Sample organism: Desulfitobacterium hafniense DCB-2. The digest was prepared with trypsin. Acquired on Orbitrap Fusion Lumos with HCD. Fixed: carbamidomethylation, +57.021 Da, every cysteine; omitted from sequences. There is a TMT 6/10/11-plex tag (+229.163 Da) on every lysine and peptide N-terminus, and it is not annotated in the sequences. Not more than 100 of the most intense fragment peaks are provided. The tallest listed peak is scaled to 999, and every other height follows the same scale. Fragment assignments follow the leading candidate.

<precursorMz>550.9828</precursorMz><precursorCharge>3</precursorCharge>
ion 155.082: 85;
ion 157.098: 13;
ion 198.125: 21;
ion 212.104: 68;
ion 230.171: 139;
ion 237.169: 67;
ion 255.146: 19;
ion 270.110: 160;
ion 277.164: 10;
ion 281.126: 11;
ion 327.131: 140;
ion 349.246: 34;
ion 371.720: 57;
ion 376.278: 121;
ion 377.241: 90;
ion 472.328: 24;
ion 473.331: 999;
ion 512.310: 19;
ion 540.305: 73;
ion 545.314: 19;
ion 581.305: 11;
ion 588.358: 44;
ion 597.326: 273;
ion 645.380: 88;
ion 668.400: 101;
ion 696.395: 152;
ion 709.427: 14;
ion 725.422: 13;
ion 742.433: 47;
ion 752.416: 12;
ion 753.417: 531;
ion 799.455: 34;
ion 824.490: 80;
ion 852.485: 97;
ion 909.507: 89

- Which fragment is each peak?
  155.082: internal-GP
157.098: internal-GV
212.104: internal-GPG
230.171: tag ion
237.169: y2++
270.110: internal-PGD
327.131: internal-GPGD
349.246: a1+
371.720: y5++
376.278: y1+
377.241: b1+
473.331: y2+
512.310: a2+
540.305: b2+
588.358: y3+
597.326: b3+
645.380: y4+
668.400: a4+
696.395: b4+
725.422: a5+
742.433: y5+
753.417: b5+
799.455: y6+
824.490: a6+
852.485: b6+
909.507: b7+

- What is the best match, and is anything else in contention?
  FYGVGVGPGDPK
P(correct): 0.99

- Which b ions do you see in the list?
  b1, b2, b3, b4, b5, b6 and b7.